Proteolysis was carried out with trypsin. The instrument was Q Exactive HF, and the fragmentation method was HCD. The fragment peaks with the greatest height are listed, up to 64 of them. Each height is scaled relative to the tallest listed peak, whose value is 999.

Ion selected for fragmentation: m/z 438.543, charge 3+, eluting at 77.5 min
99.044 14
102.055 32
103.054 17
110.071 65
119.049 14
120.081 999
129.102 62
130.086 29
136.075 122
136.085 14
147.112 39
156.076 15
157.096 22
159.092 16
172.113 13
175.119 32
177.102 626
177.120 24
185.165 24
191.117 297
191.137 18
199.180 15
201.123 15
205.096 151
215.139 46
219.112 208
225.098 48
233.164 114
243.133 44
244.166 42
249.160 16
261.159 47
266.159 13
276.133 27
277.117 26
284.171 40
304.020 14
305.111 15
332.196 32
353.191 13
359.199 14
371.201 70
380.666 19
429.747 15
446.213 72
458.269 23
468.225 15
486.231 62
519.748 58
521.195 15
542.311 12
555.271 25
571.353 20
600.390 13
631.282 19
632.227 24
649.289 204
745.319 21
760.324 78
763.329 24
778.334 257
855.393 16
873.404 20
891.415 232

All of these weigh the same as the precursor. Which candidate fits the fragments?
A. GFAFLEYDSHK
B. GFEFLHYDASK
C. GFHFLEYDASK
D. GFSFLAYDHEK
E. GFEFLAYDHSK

Option A. Matched b and y ions by option: 12 for A, 3 for B, 3 for C, 4 for D and 6 for E.

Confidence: 0.99
Labelled peaks: 102.055: imm E, 110.071: imm H, 120.081: imm F, 129.102: y1-H2O+, 130.086: y1-NH3+, 136.075: imm Y, 147.112: y1+, 177.102: a2+, 191.117: FA-CO internal, 205.096: b2+, 215.139: LE-CO internal, 219.112: FA internal, 225.098: SH internal, 233.164: FL-CO internal, 243.133: LE internal, 261.159: FL internal, 266.159: y2-H2O+, 276.133: b3+, 284.171: y2+, 332.196: AFL internal, 353.191: y3-H2O+, 371.201: y3+, 380.666: y6-H2O++, 446.213: y7++, 468.225: y4-H2O+, 486.231: y4+, 519.748: y8++, 555.271: y9++, 631.282: y5-H2O+, 649.289: y5+, 760.324: y6-H2O+, 778.334: y6+, 873.404: y7-H2O+, 891.415: y7+